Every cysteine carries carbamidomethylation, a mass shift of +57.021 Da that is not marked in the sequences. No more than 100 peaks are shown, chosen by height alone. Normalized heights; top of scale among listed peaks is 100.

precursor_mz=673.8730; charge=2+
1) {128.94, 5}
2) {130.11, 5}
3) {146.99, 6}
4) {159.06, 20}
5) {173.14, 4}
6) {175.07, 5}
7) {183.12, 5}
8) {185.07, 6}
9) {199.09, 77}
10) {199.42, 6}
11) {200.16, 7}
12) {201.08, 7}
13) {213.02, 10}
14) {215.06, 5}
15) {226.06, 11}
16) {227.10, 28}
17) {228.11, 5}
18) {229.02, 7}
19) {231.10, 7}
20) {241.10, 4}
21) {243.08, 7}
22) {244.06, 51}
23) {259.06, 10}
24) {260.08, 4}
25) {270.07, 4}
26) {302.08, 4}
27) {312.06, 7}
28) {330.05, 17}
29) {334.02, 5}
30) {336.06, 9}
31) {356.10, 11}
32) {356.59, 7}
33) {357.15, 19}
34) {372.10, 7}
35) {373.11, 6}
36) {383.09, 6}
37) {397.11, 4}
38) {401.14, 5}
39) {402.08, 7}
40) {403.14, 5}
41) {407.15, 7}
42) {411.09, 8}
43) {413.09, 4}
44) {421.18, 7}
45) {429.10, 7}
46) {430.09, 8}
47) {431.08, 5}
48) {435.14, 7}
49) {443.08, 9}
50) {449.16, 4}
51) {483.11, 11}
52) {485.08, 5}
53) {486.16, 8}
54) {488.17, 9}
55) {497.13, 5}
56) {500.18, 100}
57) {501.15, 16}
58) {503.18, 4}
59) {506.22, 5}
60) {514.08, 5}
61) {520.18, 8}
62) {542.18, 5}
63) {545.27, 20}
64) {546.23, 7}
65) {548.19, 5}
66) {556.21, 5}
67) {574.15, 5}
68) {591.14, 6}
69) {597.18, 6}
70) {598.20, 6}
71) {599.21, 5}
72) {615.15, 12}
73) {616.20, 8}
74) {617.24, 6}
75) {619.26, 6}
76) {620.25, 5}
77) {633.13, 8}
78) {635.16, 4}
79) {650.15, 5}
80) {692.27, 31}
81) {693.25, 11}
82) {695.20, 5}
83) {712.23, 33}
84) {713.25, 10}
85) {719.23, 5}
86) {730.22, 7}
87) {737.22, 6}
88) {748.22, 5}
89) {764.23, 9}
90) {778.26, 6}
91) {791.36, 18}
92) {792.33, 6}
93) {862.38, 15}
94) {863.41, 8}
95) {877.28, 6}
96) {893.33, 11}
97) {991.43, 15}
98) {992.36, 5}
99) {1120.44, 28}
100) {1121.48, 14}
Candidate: IIEEAVFGMLPK
Assignment confidence: high, 99%
Modifications: none
Molecular formula: C63H103N13O17S
Theoretical neutral mass: 1345.7316 Da
Precursor error: -0.1 ppm
Cleavages seen: 10 of 11
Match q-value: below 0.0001
Protein: Large ribosomal subunit protein uL13 (rplM, Q110D4)
Location: 101-112
Protein's organism: Trichodesmium erythraeum
Peaks accounted for: 146.99 -> y1, 199.09 -> a2, 226.06 -> y2-18, 227.10 -> b2, 244.06 -> y2, 356.10 -> b3, 357.15 -> y3, 485.08 -> b4, 488.17 -> y4, 545.27 -> y5, 546.23 -> y5 iso1, 556.21 -> b5, 692.27 -> y6, 693.25 -> y6 iso1, 791.36 -> y7, 792.33 -> y7 iso1, 862.38 -> y8, 863.41 -> y8 iso1, 991.43 -> y9, 992.36 -> y9 iso1, 1120.44 -> y10, 1121.48 -> y10 iso1

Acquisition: The sample derives from Trichodesmium erythraeum IMS101. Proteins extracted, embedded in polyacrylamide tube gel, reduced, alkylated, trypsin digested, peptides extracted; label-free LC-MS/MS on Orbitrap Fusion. Recorded for this sample: strain: IMS101. The proteins underwent trypsin digestion. Spectrometer: Orbitrap Fusion. Fragments were measured at unit resolution, so match them within 0.5 m/z.